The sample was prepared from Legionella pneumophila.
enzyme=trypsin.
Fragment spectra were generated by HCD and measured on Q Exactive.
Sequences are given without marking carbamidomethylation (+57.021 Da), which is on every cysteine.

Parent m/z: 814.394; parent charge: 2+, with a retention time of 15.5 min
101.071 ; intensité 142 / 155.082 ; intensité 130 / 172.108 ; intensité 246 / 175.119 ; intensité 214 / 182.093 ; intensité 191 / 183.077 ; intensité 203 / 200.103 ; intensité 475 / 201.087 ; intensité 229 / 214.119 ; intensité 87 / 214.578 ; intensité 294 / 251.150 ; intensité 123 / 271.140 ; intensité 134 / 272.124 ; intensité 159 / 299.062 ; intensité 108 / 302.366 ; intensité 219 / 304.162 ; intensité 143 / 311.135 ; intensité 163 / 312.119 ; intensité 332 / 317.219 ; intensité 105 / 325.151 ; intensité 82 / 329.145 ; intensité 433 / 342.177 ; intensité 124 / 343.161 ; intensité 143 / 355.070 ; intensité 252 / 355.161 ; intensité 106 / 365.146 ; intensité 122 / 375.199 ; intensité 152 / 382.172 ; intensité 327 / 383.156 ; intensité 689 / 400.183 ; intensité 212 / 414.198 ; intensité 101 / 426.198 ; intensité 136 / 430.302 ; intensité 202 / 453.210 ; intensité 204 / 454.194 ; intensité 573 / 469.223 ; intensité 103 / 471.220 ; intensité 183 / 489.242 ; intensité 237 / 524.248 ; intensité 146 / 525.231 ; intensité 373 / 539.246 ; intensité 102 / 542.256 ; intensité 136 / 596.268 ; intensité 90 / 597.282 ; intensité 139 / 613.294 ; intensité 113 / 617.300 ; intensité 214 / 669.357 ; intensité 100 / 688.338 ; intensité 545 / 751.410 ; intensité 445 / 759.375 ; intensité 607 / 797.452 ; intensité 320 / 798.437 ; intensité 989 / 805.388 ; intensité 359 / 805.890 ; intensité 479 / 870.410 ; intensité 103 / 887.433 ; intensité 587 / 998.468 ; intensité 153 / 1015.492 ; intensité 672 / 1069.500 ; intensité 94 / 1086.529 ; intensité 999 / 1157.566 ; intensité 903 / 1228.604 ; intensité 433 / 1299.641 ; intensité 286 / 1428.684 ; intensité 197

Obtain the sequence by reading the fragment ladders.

The precursor has m/z 814.394 and charge 2+, which gives a neutral mass of 1626.773 Da.

From the C-terminus, the y series, with water plus one proton (19.018) as its origin:
y1 175.119: +156.101 = R
y2 304.162: +129.043 = E
y3 375.199: +71.037 = A
y4 489.242: +114.043 = N
y5 617.300: +128.058 = Q
y6 688.338: +71.038 = A
y7 759.375: +71.037 = A
y8 887.433: +128.058 = Q
y9 1015.492: +128.059 = Q
y10 1086.529: +71.037 = A
y11 1157.566: +71.037 = A
y12 1228.604: +71.038 = A
y13 1299.641: +71.037 = A
y14 1428.684: +129.043 = E
Whole peptide (MH+) minus the last y ion: 199.10 = a gap that may be A + Q (this step gives no order)

b series (read from the N-terminus; start 1.007, a proton):
b2 200.103: +199.096 = a gap that may be A + Q (this step gives no order)
b3 329.145: +129.042 = E
b4 400.183: +71.038 = A
b5 471.220: +71.037 = A
b6 542.256: +71.036 = A
b7 613.294: +71.038 = A

Putting the steps together: [gap 199.096]EAAAAQQAAQNAER. This is not a full sequence.

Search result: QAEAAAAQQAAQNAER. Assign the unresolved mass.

Gap 199.096 -> QA (199.096)
The whole peptide comes to 1626.771 Da, against 1626.773 measured.

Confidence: 99%
Fragment annotation: 101.071 is a1 | 172.108 is a2 | 175.119 is y1 | 182.093 is b2-H2O | 183.077 is b2-NH3 | 200.103 is b2 | 201.087 is int(AE) | 214.119 is int(AAA) | 271.140 is int(AAQ) | 272.124 is int(AEA) | 304.162 is y2 | 311.135 is b3-H2O | 312.119 is b3-NH3 | 329.145 is b3 | 342.177 is int(AAAQ) | 343.161 is int(AEAA) | 375.199 is y3 | 382.172 is b4-H2O | 383.156 is b4-NH3 | 400.183 is b4 | 453.210 is b5-H2O | 454.194 is b5-NH3 | 471.220 is b5 | 489.242 is y4 | 524.248 is b6-H2O | 525.231 is b6-NH3 | 542.256 is b6 | 596.268 is b7-NH3 | 613.294 is b7 | 617.300 is y5 | 688.338 is y6 | 759.375 is y7 | 805.388 is parent-H2O²⁺ | 805.890 is parent-H2O²⁺+i | 870.410 is y8-NH3 | 887.433 is y8 | 998.468 is y9-NH3 | 1015.492 is y9 | 1069.500 is y10-NH3 | 1086.529 is y10 | 1157.566 is y11 | 1228.604 is y12 | 1299.641 is y13 | 1428.684 is y14